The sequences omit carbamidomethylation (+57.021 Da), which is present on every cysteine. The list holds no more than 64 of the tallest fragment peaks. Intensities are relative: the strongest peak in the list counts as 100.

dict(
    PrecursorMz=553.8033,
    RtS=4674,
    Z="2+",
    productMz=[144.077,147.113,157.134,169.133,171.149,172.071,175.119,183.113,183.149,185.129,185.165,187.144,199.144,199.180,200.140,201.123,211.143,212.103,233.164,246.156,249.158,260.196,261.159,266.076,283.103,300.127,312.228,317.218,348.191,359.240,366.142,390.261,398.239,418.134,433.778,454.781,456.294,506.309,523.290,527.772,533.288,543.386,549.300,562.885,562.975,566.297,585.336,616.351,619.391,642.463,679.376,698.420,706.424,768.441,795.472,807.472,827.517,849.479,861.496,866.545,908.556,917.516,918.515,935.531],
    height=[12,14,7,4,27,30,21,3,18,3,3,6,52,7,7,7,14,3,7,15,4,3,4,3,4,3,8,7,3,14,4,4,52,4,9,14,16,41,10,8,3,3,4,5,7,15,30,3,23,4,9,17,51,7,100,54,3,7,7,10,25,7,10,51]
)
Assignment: [Carbamyl]-QQTSLFIAR (99%)
Error: +3.6 ppm
Cleavages seen: 8 of 8
Protein match: Cytoskeleton-associated protein 5 (CKAP5, Q14008)
Residues: 414-422
Organism: Homo sapiens
Order not fixed by the main ion series: none
Fragment assignments: y(1) at 175.119 | y(2) at 246.156 | y(3) at 359.240 | y(4) at 506.309 | y(5) at 619.391 | y(6) at 706.424 | y(7) at 807.472 | y(8) at 935.531 | b(1) at 172.071 | b(2) at 300.127 | y(8)-H2O at 917.516 | b(2)-NH3 at 283.103 | a(1) at 144.077 | internal-SLF at 348.191

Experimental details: In terms of species, the sample is from Homo sapiens. The sample: strain: NB4; material: cells; medium: RPMI-1640; method: label-free nanoLC-MS/MS, Q Exactive, Top10 HCD. Proteins were cut into peptides with trypsin. The fragments were produced by HCD.